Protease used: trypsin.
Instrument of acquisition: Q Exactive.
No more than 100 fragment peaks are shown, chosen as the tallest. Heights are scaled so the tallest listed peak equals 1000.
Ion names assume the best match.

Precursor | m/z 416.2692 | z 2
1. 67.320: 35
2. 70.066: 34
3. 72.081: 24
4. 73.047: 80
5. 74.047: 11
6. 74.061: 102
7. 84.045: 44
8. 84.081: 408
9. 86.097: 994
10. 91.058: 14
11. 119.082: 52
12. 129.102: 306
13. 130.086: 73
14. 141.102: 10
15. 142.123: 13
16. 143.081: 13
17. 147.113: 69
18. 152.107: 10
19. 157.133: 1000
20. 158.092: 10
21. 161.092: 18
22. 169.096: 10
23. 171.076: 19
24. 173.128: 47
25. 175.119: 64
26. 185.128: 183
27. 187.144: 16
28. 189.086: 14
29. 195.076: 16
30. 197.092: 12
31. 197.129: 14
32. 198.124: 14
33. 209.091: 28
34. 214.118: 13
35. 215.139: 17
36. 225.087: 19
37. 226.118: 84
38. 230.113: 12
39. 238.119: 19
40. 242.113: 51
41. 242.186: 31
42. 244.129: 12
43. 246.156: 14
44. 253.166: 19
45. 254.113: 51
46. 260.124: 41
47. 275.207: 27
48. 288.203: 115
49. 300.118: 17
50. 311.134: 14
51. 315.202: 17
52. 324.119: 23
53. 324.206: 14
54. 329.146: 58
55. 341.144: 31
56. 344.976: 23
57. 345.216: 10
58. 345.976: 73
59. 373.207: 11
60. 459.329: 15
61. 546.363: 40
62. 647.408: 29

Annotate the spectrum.
147.113 = y1 +K, 275.207 = y2 +K, 459.329 = y4 +AL, 546.363 = y5 +S, 647.408 = y6 +T, 324.206 = y6++, 185.128 = b2 +AL, 373.207 = b4 +TS, 129.102 = y1-H2O, 130.086 = y1-NH3, 315.202 = y6-H2O++, 157.133 = a2, 345.216 = a4, 161.092 = internal TS-CO, 171.076 = internal TS-H2O, 187.144 = internal LT-CO, 189.086 = internal TS, 197.129 = internal LT-H2O, 215.139 = internal LT, 242.113 = internal TSA-H2O, 242.186 = internal LK, 260.124 = internal TSA, 74.061 = immonium T, 84.081 = immonium K-NH3, 86.097 = immonium L/I

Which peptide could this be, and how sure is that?
ALTSALKK, high

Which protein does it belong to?
Dihydrolipoamide acetyltransferase component of pyruvate dehydrogenase complex (pdhC, A0A0B6AUJ8), residues 267 to 274.

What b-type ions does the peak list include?
b2 and b4.